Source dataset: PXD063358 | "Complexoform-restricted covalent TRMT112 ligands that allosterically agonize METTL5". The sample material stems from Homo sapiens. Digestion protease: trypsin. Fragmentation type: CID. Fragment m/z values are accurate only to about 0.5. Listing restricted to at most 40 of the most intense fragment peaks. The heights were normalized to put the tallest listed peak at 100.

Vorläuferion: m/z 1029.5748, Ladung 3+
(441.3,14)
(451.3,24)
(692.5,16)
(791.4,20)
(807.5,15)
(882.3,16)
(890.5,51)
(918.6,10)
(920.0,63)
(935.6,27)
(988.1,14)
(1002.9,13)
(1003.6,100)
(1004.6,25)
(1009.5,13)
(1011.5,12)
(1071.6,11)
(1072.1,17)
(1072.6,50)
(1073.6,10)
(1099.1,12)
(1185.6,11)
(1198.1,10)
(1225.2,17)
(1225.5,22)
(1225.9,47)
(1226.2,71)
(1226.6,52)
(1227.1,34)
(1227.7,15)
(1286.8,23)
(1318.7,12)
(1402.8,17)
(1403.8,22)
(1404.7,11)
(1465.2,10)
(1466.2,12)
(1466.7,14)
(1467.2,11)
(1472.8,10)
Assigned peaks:
  451.3 y1
  692.5 y3
  791.4 b4
  807.5 y4
  890.5 b5
  918.6 y5-NH3
  935.6 y5
  1003.6 b6
  1004.6 b6 isotope
  1072.6 y6
  1073.6 y6 isotope
  1099.1 y17++
  1185.6 y7
  1198.1 b19++
  1286.8 y8
  1318.7 b21++
  1472.8 y10
Peptide candidates:
* (+304.21)-DEELVLPINSSLSVTLHQDQLK(+304.21), probability 0.99
Mods: a TMTpro tag on the N-terminus and a TMTpro tag on K22
Matched intensity: 45%
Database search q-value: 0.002